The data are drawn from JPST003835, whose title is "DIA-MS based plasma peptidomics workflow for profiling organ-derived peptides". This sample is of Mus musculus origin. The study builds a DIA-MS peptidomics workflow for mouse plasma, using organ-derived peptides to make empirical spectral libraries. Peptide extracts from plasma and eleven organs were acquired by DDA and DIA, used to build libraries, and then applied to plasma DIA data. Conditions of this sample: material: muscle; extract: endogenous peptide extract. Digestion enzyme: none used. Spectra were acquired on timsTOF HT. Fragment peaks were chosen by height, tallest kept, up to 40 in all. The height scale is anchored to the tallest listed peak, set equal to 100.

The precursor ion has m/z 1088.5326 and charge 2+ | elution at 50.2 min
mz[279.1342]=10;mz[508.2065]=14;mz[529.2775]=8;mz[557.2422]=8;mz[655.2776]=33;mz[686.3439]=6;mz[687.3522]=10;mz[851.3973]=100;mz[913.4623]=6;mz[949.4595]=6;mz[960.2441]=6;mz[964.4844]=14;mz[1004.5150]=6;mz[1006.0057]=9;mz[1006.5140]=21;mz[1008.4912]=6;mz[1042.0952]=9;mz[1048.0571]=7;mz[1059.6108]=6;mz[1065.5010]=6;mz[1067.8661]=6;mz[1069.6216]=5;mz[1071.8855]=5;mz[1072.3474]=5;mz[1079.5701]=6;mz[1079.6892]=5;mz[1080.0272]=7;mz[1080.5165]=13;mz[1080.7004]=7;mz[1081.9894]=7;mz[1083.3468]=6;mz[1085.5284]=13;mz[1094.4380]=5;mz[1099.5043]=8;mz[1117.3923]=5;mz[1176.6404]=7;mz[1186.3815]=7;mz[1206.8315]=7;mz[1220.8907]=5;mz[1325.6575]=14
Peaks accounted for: 279.1342: y2 +LM(+15.99) | 508.2065: y4 +DN | 655.2776: y5 +F | 851.3973: y7 +PV | 964.4844: y8 +L | 1325.6575: b12 | 949.4595: b17²⁺ | 1006.0057: b18²⁺ +L | 1080.0272: parent-NH3²⁺ | 1006.5140: b18²⁺+i
Proposed peptide: MGYPHISVNNVLPVFDNLM(+15.99)
Match probability: 90%
PTMs: oxidation on M19
Elemental formula: C98H150N24O28S2
Precursor mass error: +0.6 ppm
Bonds covered: 6 of 18
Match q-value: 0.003
Stretches of unproven order: M1-V11, P13-V14, D16-N17